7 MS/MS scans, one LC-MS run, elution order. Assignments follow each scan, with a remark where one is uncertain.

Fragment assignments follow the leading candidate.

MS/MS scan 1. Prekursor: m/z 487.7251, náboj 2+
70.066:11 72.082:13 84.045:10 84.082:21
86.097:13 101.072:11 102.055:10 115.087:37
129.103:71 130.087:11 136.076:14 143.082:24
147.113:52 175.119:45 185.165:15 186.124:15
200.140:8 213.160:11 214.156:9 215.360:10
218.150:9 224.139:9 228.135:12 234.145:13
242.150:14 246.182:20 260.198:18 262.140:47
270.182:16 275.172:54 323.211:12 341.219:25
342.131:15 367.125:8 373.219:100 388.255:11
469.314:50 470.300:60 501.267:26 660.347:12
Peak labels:
70.07 → Imm-P
84.05 → Imm-E-H2O
84.08 → Imm-K-NH3
102.06 → a1
129.10 → y1-H2O
130.09 → y1-NH3
147.11 → y1
501.27 → y5
Best match: EDTGAPAGEK [60%]; or other [40%]

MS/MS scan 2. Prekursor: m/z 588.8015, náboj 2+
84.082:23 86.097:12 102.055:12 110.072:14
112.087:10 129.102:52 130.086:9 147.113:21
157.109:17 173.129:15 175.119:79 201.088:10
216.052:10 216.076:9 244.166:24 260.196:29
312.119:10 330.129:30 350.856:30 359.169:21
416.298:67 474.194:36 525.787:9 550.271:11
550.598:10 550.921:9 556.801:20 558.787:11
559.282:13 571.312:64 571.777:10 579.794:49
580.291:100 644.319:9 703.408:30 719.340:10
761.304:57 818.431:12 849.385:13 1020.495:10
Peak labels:
84.08 → Imm-K-NH3
86.10 → Imm-L/I
112.09 → Imm-R-NH3
157.11 → y1-H2O
175.12 → y1
359.17 → b3
416.30 → y3
474.19 → b4
579.79 → parent-H2O 2+
580.29 → parent-NH3 2+
703.41 → y6
761.30 → b7
818.43 → y7
1020.50 → y9
Best match: RSDDTADKLR [99%]

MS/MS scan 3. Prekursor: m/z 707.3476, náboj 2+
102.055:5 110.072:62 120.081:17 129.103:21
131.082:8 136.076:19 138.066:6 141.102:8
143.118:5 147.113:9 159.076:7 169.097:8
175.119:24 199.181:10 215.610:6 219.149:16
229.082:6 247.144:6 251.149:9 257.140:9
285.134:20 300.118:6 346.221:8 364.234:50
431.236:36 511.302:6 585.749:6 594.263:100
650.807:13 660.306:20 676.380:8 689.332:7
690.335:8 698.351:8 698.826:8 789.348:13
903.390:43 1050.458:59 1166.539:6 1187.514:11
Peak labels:
102.06 → Imm-E
110.07 → Imm-H
120.08 → Imm-F
175.12 → y1
199.18 → a2
251.15 → int. LH
257.14 → int. HF-CO
285.13 → int. HF
346.22 → b3-H2O
364.23 → b3
431.24 → y4
511.30 → b4
585.75 → y11-NH3 2+
594.26 → y11 2+
650.81 → y12 2+
660.31 → y7
698.83 → parent-NH3 2+
789.35 → y8
903.39 → y9
1050.46 → y10
1187.51 → y11
Best match: LLHFNEGGDAGQR [99%]

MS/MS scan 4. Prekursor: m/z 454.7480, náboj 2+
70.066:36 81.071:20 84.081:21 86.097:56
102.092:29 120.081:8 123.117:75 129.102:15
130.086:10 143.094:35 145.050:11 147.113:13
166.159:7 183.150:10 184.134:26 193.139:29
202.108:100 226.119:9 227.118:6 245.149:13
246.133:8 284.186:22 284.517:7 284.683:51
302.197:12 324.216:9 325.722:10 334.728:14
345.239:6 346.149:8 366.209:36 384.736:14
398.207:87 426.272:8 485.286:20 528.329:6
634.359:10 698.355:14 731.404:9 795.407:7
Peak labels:
70.07 → Imm-P
84.08 → Imm-K-NH3
86.10 → Imm-L/I
120.08 → Imm-F
129.10 → y1-H2O
130.09 → y1-NH3
147.11 → y1
183.15 → a2
366.21 → y7-CH4SO 2+
398.21 → y7 2+
634.36 → y6-CH4SO
698.36 → y6
731.40 → y7-CH4SO
795.41 → y7
Best match: LPGM[Oxidation]LSFK [90%]

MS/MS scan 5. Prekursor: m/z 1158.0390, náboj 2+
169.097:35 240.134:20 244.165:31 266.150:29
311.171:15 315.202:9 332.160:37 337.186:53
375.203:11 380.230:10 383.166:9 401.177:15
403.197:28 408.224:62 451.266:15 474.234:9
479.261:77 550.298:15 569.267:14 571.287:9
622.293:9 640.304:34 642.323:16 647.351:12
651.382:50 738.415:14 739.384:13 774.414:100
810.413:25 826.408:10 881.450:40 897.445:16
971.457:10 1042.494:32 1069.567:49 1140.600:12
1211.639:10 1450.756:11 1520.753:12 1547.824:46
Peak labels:
897.45 → y19 2+
Best match: TGEFSLGGGDVGDLM[Oxidation]TTAAGDVTK [60%]; or other [40%]
Looks chimeric with: ASGGGAPAAPAYAPPAAAAPAYAPPAAAAPAYSPPAAAPK [z=3] - y2 244.17, y3 315.20, b6 401.18, b8 569.27, b9 640.30, y7 651.38, y8 738.42, b12 971.46, b13 1042.49, y11 1069.57, y12 1140.60, y13 1211.64, b19 1520.75, y17 1547.82

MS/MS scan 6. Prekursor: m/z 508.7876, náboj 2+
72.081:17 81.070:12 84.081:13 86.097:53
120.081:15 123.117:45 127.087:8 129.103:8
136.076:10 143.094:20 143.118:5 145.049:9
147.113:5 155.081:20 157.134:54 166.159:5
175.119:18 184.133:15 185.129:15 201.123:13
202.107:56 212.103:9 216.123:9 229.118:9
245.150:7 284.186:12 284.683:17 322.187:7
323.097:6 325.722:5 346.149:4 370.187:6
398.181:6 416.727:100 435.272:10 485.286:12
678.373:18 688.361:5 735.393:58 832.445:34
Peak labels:
86.10 → Imm-L/I
120.08 → Imm-F
127.09 → int. PG-CO
155.08 → int. PG
157.13 → a2
175.12 → y1
185.13 → b2
212.10 → int. PGG
322.19 → y2
398.18 → int. PGGW
416.73 → y7 2+
435.27 → y3
678.37 → y5
735.39 → y6
832.45 → y7
Best match: ALPGGWIFR [99%]

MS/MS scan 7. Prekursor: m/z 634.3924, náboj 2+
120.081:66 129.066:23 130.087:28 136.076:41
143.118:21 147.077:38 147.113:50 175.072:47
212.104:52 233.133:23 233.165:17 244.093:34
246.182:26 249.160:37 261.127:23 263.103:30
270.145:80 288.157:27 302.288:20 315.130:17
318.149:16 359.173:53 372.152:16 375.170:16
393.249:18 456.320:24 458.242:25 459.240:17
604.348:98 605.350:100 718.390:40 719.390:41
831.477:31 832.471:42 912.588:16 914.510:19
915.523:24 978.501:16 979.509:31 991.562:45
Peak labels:
120.08 → Imm-F
129.07 → b2
130.09 → y1-NH3
147.11 → y1
246.18 → y2
456.32 → y4
912.59 → y8
Best match: AGLNPFLVPLVK [90%]
Looks chimeric with: SSIFDAGAGIM[Oxidation]LNPNFVK [z=3] - b2 175.07, b3 288.16, y3 393.25, y5 604.35, y6 718.39, y7 831.48

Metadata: Species sampled: Ectocarpus siliculosus. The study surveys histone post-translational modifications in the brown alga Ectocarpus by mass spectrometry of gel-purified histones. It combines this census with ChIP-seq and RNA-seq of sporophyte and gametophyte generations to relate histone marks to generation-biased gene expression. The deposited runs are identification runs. The sample: strain: Ec32; material: histones from isolated nuclei; extract: acid-extracted histones, SDS-PAGE gel band, protease digest. The enzyme used for digestion was trypsin. Data were collected with HCD fragmentation on Q Exactive HF-X.